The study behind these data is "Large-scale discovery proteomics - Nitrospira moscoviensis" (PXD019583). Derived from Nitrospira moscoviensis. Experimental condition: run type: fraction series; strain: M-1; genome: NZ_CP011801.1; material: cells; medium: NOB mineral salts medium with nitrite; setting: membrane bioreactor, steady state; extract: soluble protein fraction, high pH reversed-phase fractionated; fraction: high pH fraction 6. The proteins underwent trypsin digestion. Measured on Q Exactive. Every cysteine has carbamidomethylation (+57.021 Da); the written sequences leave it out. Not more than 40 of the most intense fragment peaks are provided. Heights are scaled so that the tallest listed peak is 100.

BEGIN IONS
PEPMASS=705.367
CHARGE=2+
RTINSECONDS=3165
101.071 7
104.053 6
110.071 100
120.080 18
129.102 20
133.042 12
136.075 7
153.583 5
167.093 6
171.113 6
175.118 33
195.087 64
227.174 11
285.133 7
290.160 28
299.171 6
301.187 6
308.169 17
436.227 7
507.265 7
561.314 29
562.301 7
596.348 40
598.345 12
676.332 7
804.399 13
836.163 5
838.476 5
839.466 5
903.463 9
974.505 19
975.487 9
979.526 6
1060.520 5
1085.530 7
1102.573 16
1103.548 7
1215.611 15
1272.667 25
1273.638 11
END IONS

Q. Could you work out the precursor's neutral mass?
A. From (m/z − 1.00728) × 2 we get 1408.719 Da.

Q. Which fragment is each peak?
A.
* 175.118 = y1
* 561.314 = y5
* 804.399 = y7
* 903.463 = y8
* 974.505 = y9
* 1272.667 = y12
* 195.087 = b2
* 308.169 = b3
* 436.227 = b4
* 507.265 = b5
* 1085.530 = y10-NH3
* 290.160 = b3-H2O
* 167.093 = a2
* 171.113 = int(GL)
* 299.171 = int(GLQ)
* 101.071 = immonium Q
* 104.053 = immonium M
* 110.071 = immonium H

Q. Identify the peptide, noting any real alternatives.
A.
1) HGLQAVQDLAAMR	0.99

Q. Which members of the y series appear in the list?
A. y1, y5, y7, y8, y9 and y12.

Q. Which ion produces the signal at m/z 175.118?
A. The ion y1 accounts for m/z 175.118: the last residue (R), charge 1+.